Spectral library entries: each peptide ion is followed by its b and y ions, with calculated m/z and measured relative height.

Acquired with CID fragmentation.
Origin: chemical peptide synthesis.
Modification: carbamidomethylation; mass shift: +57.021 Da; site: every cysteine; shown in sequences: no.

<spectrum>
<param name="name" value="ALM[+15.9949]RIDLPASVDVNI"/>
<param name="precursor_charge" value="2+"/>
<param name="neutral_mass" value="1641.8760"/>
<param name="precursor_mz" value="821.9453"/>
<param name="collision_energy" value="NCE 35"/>
<masses>246.1448 332.1638 345.2133 415.2336 460.2402 463.7600 488.2650 499.2786 542.7946 559.3086 592.3288 601.3490 646.3406 649.8423 656.3670 699.3765 716.3760 717.3777 729.8847 756.3979 786.4267 814.4305 829.4600 926.5128 927.5146 997.5499 1042.5415 1084.5819 1155.6256 1183.6504 1298.6772 1311.7267 1397.7457 1458.7621 1511.7887</masses>
<heights>73 2 33 17 131 2 36 11 48 57 76 123 106 313 23 549 486 141 47 780 20 286 999 46 188 316 55 182 22 772 156 11 366 3 2</heights>
<ann>"y2+" "b3+" "y3+" "b7++" "y4+" "b8++" "b4+" "b9++" "b10++" "y5+" "b11++" "b5+" "y6+" "b12++" "y12++" "b13++" "b6+" "y7+" "y13++" "b14++" "y14++" "y8+" "b7+" "b8+" "y9+" "b9+" "y10+" "b10+" "y11+" "b11+" "b12+" "y12+" "b13+" "y13+" "b14+"</ann>
</spectrum>

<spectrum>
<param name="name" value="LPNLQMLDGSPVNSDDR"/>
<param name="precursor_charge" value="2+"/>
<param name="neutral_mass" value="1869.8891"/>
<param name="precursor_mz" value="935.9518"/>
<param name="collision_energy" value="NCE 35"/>
<masses>290.1459 325.1870 405.1729 438.2711 445.2041 492.2049 531.2283 566.3297 606.2478 653.2906 697.3702 705.3162 717.3199 773.8619 802.3690 810.4542 830.8834 879.4098 889.4010 925.4811 946.4225 982.5026 1061.4495 1069.5347 1166.5874 1174.5334 1265.6559 1305.5740 1379.6987 1433.6326 1466.7308 1546.7166 1581.7577 1660.7595 1696.7847</masses>
<heights>85 112 22 80 4 88 6 181 195 13 220 25 7 23 999 184 42 269 261 419 870 36 770 225 8 570 93 560 64 227 16 88 84 69 66</heights>
<ann>"y2+" "b3+" "y3+" "b4+" "y8++" "y4+" "y10++" "b5+" "y5+" "y12++" "b6+" "y6+" "y13++" "y14++" "y7+" "b7+" "y15++" "y16++" "y8+" "b8+" "y9+" "b9+" "y10+" "b10+" "b11+" "y11+" "b12+" "y12+" "b13+" "y13+" "b14+" "y14+" "b15+" "y15+" "b16+"</ann>
</spectrum>

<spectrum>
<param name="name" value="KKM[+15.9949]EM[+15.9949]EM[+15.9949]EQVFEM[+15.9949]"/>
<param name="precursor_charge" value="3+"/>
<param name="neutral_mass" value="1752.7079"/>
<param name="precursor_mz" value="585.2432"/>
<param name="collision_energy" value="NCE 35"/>
<masses>166.0532 257.1972 267.1412 295.0958 404.2326 405.1802 442.1642 533.2752 541.2327 543.2192 607.2485 656.7827 669.2913 680.3106 730.3170 794.8383 798.3339 809.3532 813.3137 945.3693 956.3886 1085.4312</masses>
<heights>16 1 2 43 2 8 76 15 27 55 43 328 9 11 609 999 9 11 85 3 1 2</heights>
<ann>"y1+" "b2+" "b4++" "y2+" "b3+" "b6++" "y3+" "b4+" "y4+" "b8++" "b9++" "b10++" "y5+" "b5+" "b11++" "b12++" "y6+" "b6+" "y12++" "y7+" "b7+" "b8+"</ann>
</spectrum>

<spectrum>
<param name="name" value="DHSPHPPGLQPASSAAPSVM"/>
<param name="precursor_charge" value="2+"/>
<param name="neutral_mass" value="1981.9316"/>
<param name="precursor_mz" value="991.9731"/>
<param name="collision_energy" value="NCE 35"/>
<masses>336.1588 340.1252 433.2115 437.1779 504.2487 533.7569 574.2368 575.2858 582.2833 617.8018 661.3178 662.3178 671.2896 704.8339 740.3524 749.3498 768.3423 775.8710 820.3869 822.4141 824.3973 825.3638 865.9302 867.9133 917.4397 917.4476 934.4596 938.4479 1045.4983 1066.5065 1158.5823 1163.5592 1215.6038 1234.5963 1312.6566 1321.6284 1408.6604 1409.7094 1479.6975 1546.7682 1550.7346 1643.8210 1730.8530 1734.8195</masses>
<heights>7 29 354 7 77 7 127 46 9 4 17 10 13 17 91 14 23 599 5 63 92 33 253 117 999 999 227 46 20 257 7 5 6 46 17 26 19 272 121 13 595 38 28 1</heights>
<ann>"y3+" "b3+" "y4+" "b4+" "y5+" "b10++" "b5+" "y6+" "b11++" "b12++" "b13++" "y7+" "b6+" "b14++" "b15++" "y8+" "b7+" "b16++" "y9+" "y17++" "b17++" "b8+" "y18++" "b18++" "y10+" "b19++" "y19++" "b9+" "y11+" "b10+" "y12+" "b11+" "y13+" "b12+" "y14+" "b13+" "b14+" "y15+" "b15+" "y16+" "b16+" "y17+" "y18+" "b18+"</ann>
</spectrum>

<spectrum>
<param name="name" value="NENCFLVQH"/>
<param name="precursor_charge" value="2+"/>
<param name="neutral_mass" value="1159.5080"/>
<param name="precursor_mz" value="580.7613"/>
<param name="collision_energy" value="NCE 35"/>
<masses>156.0768 244.0928 248.6475 284.1353 322.1818 358.1357 383.2037 402.1971 459.2185 496.2878 518.1664 523.7398 643.3562 665.2348 778.3188 803.3868 877.3873 917.4298 1005.4459 1046.4724</masses>
<heights>1 300 57 155 5 102 939 21 155 504 226 68 492 96 324 489 115 999 72 6</heights>
<ann>"y1+" "b2+" "y4++" "y2+" "y5++" "b3+" "y3+" "y6++" "y7++" "y4+" "b4+" "y8++" "y5+" "b5+" "b6+" "y6+" "b7+" "y7+" "b8+" "y8+"</ann>
</spectrum>

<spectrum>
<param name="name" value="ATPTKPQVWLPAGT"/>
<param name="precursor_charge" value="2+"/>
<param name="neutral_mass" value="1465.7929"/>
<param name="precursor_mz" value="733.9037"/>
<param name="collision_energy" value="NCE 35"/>
<masses>248.1241 270.1448 345.1768 371.1925 458.2609 499.2875 505.2769 561.8190 596.3402 599.3350 610.3453 644.3402 645.8639 647.8613 674.3746 698.3852 724.3988 743.4086 823.4672 871.4672 968.5200 1009.5466 1096.6150 1122.6306 1197.6626 1219.6833 1290.7205 1294.7155</masses>
<heights>2 3 169 14 115 20 14 17 20 12 31 91 86 708 131 74 999 2 57 14 90 154 20 431 2 10 2 37</heights>
<ann>"y3+" "b3+" "y4+" "b4+" "y5+" "b5+" "b9++" "b10++" "b6+" "y11++" "b11++" "y6+" "b12++" "y12++" "b13++" "y13++" "b7+" "y7+" "b8+" "y8+" "y9+" "b9+" "y10+" "b10+" "y11+" "b11+" "b12+" "y12+"</ann>
</spectrum>

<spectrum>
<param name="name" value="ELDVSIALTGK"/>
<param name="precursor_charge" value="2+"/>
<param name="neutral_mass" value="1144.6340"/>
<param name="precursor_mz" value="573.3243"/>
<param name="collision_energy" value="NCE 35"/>
<masses>204.1343 243.1339 245.1552 305.1819 345.2133 358.1609 394.7475 418.2660 452.2609 457.2293 489.3031 544.2613 602.3872 657.3454 689.4192 728.3825 788.4876 841.4666 903.5146 942.5142 999.5357 1016.5986</masses>
<heights>18 39 8 67 8 28 11 99 22 48 999 77 141 66 422 29 64 19 117 13 34 9</heights>
<ann>"y2+" "b2+" "y5++" "y3+" "y7++" "b3+" "y8++" "y4+" "y9++" "b4+" "y5+" "b5+" "y6+" "b6+" "y7+" "b7+" "y8+" "b8+" "y9+" "b9+" "b10+" "y10+"</ann>
</spectrum>

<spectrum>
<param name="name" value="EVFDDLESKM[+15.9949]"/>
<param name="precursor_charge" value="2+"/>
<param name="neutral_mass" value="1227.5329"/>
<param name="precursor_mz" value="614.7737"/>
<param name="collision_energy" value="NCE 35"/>
<masses>229.1183 294.1482 312.1571 376.1867 381.1802 427.1840 491.2137 500.7182 510.2228 532.2507 550.2524 606.2406 623.3069 719.3246 738.3339 848.3672 853.3608 935.3993 1000.4292 1063.4943</masses>
<heights>108 160 26 44 533 72 134 336 541 525 224 999 88 69 170 126 186 215 303 324</heights>
<ann>"b2+" "y2+" "y5++" "b3+" "y3+" "y7++" "b4+" "y8++" "y4+" "b9++" "y9++" "b5+" "y5+" "b6+" "y6+" "b7+" "y7+" "b8+" "y8+" "b9+"</ann>
</spectrum>

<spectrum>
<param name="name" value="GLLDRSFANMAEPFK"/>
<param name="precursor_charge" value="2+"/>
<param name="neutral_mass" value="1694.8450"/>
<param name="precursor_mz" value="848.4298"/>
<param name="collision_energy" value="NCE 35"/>
<masses>284.1969 294.1812 391.2340 395.2163 399.2238 454.2207 520.2766 553.2766 555.3250 571.2710 588.7952 591.3137 642.3569 649.3215 653.3165 701.8428 706.8350 722.3542 763.3770 775.3770 789.4254 819.9191 836.3971 860.4625 907.4342 974.5054 1054.5027 1105.5459 1141.5347 1176.5830 1297.6357 1305.6256 1402.6783 1412.6627 1525.7468 1549.7468</masses>
<heights>3 40 410 1 4 2 29 19 30 5 16 51 25 327 12 16 27 46 36 27 48 18 47 42 84 81 29 91 44 173 6 999 3 5 1 49</heights>
<ann>"b3+" "y2+" "y3+" "b7++" "b4+" "y8++" "y4+" "b10++" "b5+" "y10++" "b11++" "y5+" "b6+" "y11++" "b12++" "b13++" "y12++" "y6+" "y13++" "b14++" "b7+" "y14++" "y7+" "b8+" "y8+" "b9+" "y9+" "b10+" "y10+" "b11+" "y11+" "b12+" "b13+" "y12+" "y13+" "b14+"</ann>
</spectrum>

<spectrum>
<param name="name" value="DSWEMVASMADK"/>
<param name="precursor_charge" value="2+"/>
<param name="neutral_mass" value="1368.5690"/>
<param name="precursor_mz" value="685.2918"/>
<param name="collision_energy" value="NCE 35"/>
<masses>203.0663 262.1397 333.1768 361.1811 389.1456 464.2173 491.2226 518.1882 551.2494 584.2623 622.2865 627.7783 649.2286 721.3549 748.2971 819.3342 852.3954 906.3662 981.4380 1037.4067 1108.4438 1167.5173 1223.4707</masses>
<heights>6 84 170 4 78 347 3 291 999 324 976 25 365 640 580 695 685 252 416 67 159 60 112</heights>
<ann>"b2+" "y2+" "y3+" "y7++" "b3+" "y4+" "y9++" "b4+" "y5+" "y10++" "y6+" "y11++" "b5+" "y7+" "b6+" "b7+" "y8+" "b8+" "y9+" "b9+" "b10+" "y10+" "b11+"</ann>
</spectrum>

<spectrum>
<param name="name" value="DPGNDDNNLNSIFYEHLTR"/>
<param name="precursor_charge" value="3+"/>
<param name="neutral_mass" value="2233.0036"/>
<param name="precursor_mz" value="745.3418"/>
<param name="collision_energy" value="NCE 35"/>
<masses>213.0870 263.6584 270.1085 276.1666 328.1797 384.1514 389.2507 409.7114 483.2456 499.1783 526.3096 539.7877 583.3036 614.2053 640.3251 655.3522 696.8671 728.2482 753.8886 810.9101 818.4155 842.2911 868.4235 923.3874 925.9370 955.3752 965.4839 979.9294 982.9585 1011.4692 1030.4532 1059.9956 1069.4181 1078.5680 1156.4502 1165.6000 1269.5342 1279.6429 1392.7271 1416.6027 1506.7699 1579.6659 1708.7085</masses>
<heights>11 50 73 223 22 113 91 120 303 170 333 134 219 138 342 287 178 299 57 416 447 122 673 134 800 153 999 168 605 659 46 61 57 113 112 91 70 74 7 17 4 3 3</heights>
<ann>"b2+" "y4++" "b3+" "y2+" "y5++" "b4+" "y3+" "y6++" "y7++" "b5+" "y4+" "y8++" "y9++" "b6+" "y10++" "y5+" "y11++" "b7+" "y12++" "y13++" "y6+" "b8+" "y14++" "b16++" "y15++" "b9+" "y7+" "b17++" "y16++" "y17++" "b18++" "y18++" "b10+" "y8+" "b11+" "y9+" "b12+" "y10+" "y11+" "b13+" "y12+" "b14+" "b15+"</ann>
</spectrum>

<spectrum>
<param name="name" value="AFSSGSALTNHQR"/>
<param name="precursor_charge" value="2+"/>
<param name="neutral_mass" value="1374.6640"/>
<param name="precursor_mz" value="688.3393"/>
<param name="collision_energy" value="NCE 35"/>
<masses>219.1128 303.1775 306.1448 384.7092 393.1768 420.2278 440.2365 450.1983 463.7438 492.2545 535.7705 537.2303 537.2542 554.2794 579.2865 601.2834 608.2675 652.8207 655.3270 721.3515 768.4111 822.3992 839.4482 926.4802 936.4421 983.5017 1070.5337 1073.5011 1157.5658 1201.5596</masses>
<heights>41 202 35 35 14 37 276 67 72 140 306 91 91 423 967 82 104 203 999 80 589 70 327 239 59 264 168 246 208 149</heights>
<ann>"b2+" "y2+" "b3+" "y6++" "b4+" "y7++" "y3+" "b5+" "y8++" "y9++" "y10++" "b6+" "b11++" "y4+" "y11++" "b12++" "b7+" "y12++" "y5+" "b8+" "y6+" "b9+" "y7+" "y8+" "b10+" "y9+" "y10+" "b11+" "y11+" "b12+"</ann>
</spectrum>

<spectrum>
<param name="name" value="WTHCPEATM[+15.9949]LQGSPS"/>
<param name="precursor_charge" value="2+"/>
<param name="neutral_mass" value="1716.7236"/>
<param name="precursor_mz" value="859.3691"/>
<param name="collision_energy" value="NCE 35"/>
<masses>290.1347 347.1561 425.1932 475.2147 492.2056 565.7233 585.2238 588.2988 622.2654 682.2766 686.2947 714.8054 715.8056 735.3342 758.3214 766.3294 806.8478 811.3192 836.3818 882.3563 907.4189 983.4040 1036.4615 1130.4393 1133.5143 1243.5234 1293.5449 1371.5820 1428.6035 1430.6039 1515.6355 1531.6516</masses>
<heights>21 32 31 88 8 22 110 66 160 54 168 35 14 284 715 17 101 164 137 190 64 122 11 145 125 260 44 390 147 21 999 1</heights>
<ann>"y3+" "y4+" "b3+" "y5+" "b8++" "b9++" "b4+" "y6+" "b10++" "b5+" "b11++" "b12++" "y13++" "y7+" "b13++" "y14++" "b14++" "b6+" "y8+" "b7+" "y9+" "b8+" "y10+" "b9+" "y11+" "b10+" "y12+" "b11+" "b12+" "y13+" "b13+" "y14+"</ann>
</spectrum>

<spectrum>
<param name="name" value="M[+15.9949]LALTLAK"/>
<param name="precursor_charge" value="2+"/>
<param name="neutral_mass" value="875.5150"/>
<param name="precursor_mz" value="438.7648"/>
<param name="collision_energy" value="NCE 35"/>
<masses>147.1128 216.6445 218.1499 261.1267 273.1865 308.7050 331.2340 332.1638 365.2471 432.2816 445.2479 545.3657 546.2956 616.4028 659.3796 729.4869 730.4167</masses>
<heights>31 7 58 318 1 26 77 261 2 138 21 436 100 999 18 77 51</heights>
<ann>"y1+" "y4++" "y2+" "b2+" "y5++" "y6++" "y3+" "b3+" "y7++" "y4+" "b4+" "y5+" "b5+" "y6+" "b6+" "y7+" "b7+"</ann>
</spectrum>